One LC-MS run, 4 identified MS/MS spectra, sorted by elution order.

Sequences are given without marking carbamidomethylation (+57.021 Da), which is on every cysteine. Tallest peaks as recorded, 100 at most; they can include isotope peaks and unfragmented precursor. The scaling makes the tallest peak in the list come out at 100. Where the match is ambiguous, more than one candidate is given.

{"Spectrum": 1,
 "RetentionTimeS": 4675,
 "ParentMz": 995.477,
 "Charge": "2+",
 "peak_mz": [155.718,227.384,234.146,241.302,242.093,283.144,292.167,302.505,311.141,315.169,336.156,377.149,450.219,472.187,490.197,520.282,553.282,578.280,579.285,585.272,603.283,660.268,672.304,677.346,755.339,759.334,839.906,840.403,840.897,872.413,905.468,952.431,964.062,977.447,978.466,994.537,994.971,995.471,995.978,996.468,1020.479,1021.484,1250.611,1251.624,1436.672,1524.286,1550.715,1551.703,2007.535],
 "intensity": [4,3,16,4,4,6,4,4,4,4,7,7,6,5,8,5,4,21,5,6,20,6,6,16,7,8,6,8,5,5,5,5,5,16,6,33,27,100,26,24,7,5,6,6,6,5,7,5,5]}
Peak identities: 234.146: y2; 283.144: a2; 292.167: internal-YK; 311.141: b2; 315.169: internal-VGAS; 450.219: y4; 553.282: b4; 578.280: y6; 579.285: y6 iso1; 677.346: y7; 839.906: y16 2+; 840.403: y16 2+ iso1; 840.897: y16 2+ iso2; 905.468: y9; 952.431: b8-NH3; 994.971: precursor 2+; 995.471: precursor 2+ iso1; 995.978: precursor 2+ iso2; 1020.479: y10; 1021.484: y10 iso1; 1250.611: y12; 1251.624: y12 iso1; 1436.672: y14; 1550.715: y15
Top candidate: FYKNGEMVDEVVGASESK selected as M+1, near certain, 99%
Calculated mass: 1987.9197 Da
Source protein: Thioredoxin (NEMVEDRAFT_v1g236543, A7RQN2)

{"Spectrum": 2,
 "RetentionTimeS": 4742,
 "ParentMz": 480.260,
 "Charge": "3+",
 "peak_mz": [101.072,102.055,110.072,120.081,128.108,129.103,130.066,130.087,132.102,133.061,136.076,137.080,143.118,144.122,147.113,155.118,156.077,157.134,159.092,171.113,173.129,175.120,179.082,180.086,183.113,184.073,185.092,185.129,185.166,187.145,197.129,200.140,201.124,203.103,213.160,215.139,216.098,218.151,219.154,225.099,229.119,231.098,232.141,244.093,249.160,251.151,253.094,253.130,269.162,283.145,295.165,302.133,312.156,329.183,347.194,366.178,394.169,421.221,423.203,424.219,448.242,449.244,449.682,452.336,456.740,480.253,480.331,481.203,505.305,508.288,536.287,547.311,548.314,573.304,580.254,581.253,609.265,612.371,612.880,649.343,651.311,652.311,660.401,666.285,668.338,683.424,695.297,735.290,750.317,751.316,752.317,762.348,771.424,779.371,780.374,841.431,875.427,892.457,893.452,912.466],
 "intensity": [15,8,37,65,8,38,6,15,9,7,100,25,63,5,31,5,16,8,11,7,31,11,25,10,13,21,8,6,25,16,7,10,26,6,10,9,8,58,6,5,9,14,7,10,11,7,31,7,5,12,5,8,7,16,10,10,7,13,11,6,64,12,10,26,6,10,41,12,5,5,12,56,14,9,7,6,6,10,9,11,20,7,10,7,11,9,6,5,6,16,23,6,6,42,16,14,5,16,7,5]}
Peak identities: 101.072: Q immonium; 102.055: E immonium; 110.072: H immonium; 129.103: y1-H2O; 130.087: y1-NH3; 143.118: a2; 144.122: a2 iso1; 147.113: y1; 171.113: b2; 200.140: y2-H2O; 201.124: y2-NH3; 218.151: y2; 219.154: y2 iso1; 329.183: y3-H2O; 347.194: y3; 366.178: internal-IDH; 423.203: b4; 448.242: y4; 449.244: y4 iso1; 481.203: internal-DHID; 508.288: a5; 536.287: b5; 547.311: y5; 548.314: y5 iso1; 651.311: b6; 652.311: b6 iso1; 660.401: y6; 762.348: b7-NH3; 771.424: y7-NH3; 779.371: b7; 780.374: b7 iso1; 875.427: b8-NH3; 892.457: b8
Top candidate: GIDHIDQLVTEAK, near certain, 99%
Calculated mass: 1437.7464 Da
Source protein: Protein-L-isoaspartate(D-aspartate) O-methyltransferase (NEMVEDRAFT_v1g203274, A7RWP0)

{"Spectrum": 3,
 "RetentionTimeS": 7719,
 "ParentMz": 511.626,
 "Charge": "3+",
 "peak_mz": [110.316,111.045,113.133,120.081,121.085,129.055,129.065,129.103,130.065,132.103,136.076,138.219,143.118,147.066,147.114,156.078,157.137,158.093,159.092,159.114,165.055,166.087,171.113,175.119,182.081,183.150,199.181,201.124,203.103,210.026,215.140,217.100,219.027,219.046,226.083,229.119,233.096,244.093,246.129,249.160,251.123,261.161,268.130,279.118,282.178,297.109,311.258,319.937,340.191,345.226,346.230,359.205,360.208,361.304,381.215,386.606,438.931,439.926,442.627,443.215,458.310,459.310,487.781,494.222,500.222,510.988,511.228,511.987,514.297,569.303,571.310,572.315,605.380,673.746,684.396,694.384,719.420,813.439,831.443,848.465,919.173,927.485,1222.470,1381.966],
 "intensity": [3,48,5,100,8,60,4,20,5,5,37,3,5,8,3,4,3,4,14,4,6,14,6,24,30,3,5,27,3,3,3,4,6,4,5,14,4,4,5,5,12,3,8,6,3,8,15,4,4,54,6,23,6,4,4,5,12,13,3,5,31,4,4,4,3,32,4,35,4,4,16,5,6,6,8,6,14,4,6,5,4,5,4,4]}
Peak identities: 120.081: F immonium; 121.085: F immonium iso1; 158.093: y1-NH3; 175.119: y1; 345.226: y3; 346.230: y3 iso1; 443.215: internal-VDDL; 458.310: y4; 459.310: y4 iso1; 571.310: b5; 572.315: b5 iso1; 605.380: y5; 684.396: b6; 719.420: y6; 813.439: b7; 831.443: y7-NH3; 848.465: y7; 927.485: b8
Top candidate: KVDDLLENFLGIR selected as M+1, near certain, 99%
Calculated mass: 1530.8406 Da
Source protein: PDZ domain-containing protein (NEMVEDRAFT_v1g93093, A7RTU0)

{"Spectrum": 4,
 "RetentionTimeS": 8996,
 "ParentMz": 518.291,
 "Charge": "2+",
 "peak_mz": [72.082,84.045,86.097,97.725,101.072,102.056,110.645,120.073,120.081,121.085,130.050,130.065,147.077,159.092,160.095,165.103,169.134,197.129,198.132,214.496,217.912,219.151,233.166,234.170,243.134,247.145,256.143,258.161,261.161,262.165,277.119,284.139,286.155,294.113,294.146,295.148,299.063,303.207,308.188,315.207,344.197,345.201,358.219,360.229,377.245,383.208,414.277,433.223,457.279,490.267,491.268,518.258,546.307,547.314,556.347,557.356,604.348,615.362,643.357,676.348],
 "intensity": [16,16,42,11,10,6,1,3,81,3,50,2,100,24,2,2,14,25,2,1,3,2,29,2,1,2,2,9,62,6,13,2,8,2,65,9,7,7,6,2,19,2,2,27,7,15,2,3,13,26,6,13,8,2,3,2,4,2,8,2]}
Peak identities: 72.082: V immonium; 84.045: Q-NH3 immonium; 86.097: L/I immonium; 101.072: Q immonium; 120.081: F immonium; 121.085: F immonium iso1; 130.050: y1-NH3; 147.077: y1; 159.092: W immonium; 160.095: W immonium iso1; 169.134: internal-PV-CO; 197.129: internal-PV; 198.132: internal-PV iso1; 219.151: internal-FV-CO; 233.166: a2; 234.170: a2 iso1; 247.145: internal-FV; 256.143: internal-WP-CO; 258.161: internal-VW-CO; 261.161: b2; 262.165: b2 iso1; 277.119: y2-NH3; 284.139: internal-WP; 286.155: internal-VW; 294.146: y2; 295.148: y2 iso1; 344.197: internal-PVF; 345.201: internal-PVF iso1; 360.229: b3; 383.208: internal-VWP; 433.223: internal-FVW; 490.267: y4; 491.268: y4 iso1; 546.307: b4; 547.314: b4 iso1; 643.357: b5; 676.348: y5
Top candidate: IFVWPVFQ, near certain, 99%
Calculated mass: 1034.5589 Da
Source protein: Band 7 domain-containing protein (NEMVEDRAFT_v1g160746, A7RMZ4)

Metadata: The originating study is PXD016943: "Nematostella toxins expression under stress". Organism of origin: Nematostella vectensis. Three female polyps per tube frozen in liquid nitrogen, lysed in 8 M urea/400 mM ammonium bicarbonate, centrifuged, BCA assay; 10 µg protein analysed by LC-MS/MS on Q Exactive Plus, label-free quantification, technical triplicates. The enzyme used for digestion was trypsin. The peptide ions were fragmented by HCD.